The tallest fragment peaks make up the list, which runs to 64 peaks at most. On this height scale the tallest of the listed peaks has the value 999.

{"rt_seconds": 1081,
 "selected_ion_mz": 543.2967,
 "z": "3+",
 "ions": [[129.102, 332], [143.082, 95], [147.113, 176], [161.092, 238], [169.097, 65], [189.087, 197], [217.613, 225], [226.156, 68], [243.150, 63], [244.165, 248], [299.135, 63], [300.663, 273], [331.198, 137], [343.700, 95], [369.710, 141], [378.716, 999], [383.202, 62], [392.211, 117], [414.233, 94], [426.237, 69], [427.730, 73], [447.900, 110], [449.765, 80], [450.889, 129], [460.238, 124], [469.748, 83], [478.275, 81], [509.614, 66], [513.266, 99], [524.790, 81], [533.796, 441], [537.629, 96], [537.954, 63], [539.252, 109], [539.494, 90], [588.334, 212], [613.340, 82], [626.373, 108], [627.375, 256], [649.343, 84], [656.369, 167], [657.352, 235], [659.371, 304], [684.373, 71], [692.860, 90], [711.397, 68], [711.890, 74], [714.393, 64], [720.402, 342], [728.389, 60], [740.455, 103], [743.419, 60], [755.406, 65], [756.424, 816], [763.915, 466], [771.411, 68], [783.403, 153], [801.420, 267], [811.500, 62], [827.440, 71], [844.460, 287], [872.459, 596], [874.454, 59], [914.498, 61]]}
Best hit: TSQVRAASAPAKESPK
P(correct): 0.99
Monoisotopic mass: 1626.8689 Da | Precursor error: -0.4 ppm | Matched intensity: 69% | Bond coverage: 12 of 15 | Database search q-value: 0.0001 | Protein match: Treacle protein (Tcof1, O08784) | Taxon: Mus musculus | Precursor neutral mass: 1626.868 Da | Stretches of unproven order: V4-A7
Peaks accounted for:
y1-H2O: 129.10
AA internal: 143.08
y1: 147.11
a2: 161.09
AP internal: 169.10
b2: 189.09
y2-H2O: 226.16
y2: 244.17
b3-H2O: 299.14
y3: 331.20
y7-H2O^2+: 369.71
y7^2+: 378.72
b8-H2O^2+: 392.21
y8^2+: 414.23
PAKE internal: 426.24
b9-H2O^2+: 427.73
y4: 460.24
y15^3+: 509.61
PAKES internal: 513.27
y5: 588.33
b13^2+: 649.34
y13^2+: 656.37
y6: 659.37
b14^2+: 692.86
y14-H2O^2+: 711.40
y14-NH3^2+: 711.89
b7: 714.39
y14^2+: 720.40
y15-NH3^2+: 755.41
y7: 756.42
y15^2+: 763.92
b8-H2O: 783.40
b8: 801.42
a9: 844.46
b9: 872.46
y9: 914.50

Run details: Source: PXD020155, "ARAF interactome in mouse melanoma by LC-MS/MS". Sample organism: Mus musculus. Experimental condition: strain: NRAS-mutated mouse melanoma cells; material: cultured melanoma cells; medium: HAM F-12 with 10% fetal bovine serum; extract: anti-ARAF immunoprecipitation, on-bead tryptic digest. Proteins were digested with trypsin. Spectra were recorded on Q Exactive HF-X using HCD fragmentation.